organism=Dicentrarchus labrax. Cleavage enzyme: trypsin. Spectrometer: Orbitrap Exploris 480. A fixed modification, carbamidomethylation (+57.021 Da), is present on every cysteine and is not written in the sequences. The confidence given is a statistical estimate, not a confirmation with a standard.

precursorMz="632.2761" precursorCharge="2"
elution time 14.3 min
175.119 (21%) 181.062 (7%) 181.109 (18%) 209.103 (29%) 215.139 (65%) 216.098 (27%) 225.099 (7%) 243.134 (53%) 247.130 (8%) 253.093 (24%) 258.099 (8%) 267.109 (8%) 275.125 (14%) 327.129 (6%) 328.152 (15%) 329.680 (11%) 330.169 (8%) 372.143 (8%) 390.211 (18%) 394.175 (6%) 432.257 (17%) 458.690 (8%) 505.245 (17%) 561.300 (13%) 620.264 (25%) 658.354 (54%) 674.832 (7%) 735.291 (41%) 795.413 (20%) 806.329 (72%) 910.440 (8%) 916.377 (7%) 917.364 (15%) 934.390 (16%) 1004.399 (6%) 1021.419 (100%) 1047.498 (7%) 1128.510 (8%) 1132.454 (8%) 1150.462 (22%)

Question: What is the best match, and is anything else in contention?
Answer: IESQADDDTNR (prob. 0.99)

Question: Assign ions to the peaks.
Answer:
- y(9), 1021.419
- y(7), 806.329
- a(2), 215.139
- b(2), 243.134
- y(6), 735.291
- SQ internal, 216.098
- y(5), 620.264
- y(10), 1150.462
- y(1), 175.119
- y(3), 390.211
- y(8), 934.390
- y(8)-NH3, 917.364
- b(3), 330.169
- y(8)-H2O^2, 458.690
- y(10)-H2O, 1132.454
- y(8)-H2O, 916.377
- y(9)-NH3, 1004.399

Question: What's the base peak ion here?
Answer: The peak at m/z 1021.419 belongs to y(9), i.e. the last 9 residues (SQADDDTNR), charge 1+.

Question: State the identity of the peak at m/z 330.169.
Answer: That peak, m/z 330.169, is b(3): the first 3 residues (IES), charge 1+.

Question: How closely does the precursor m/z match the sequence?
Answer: The m/z should be 632.2760 in theory, so the error is +0.1 ppm.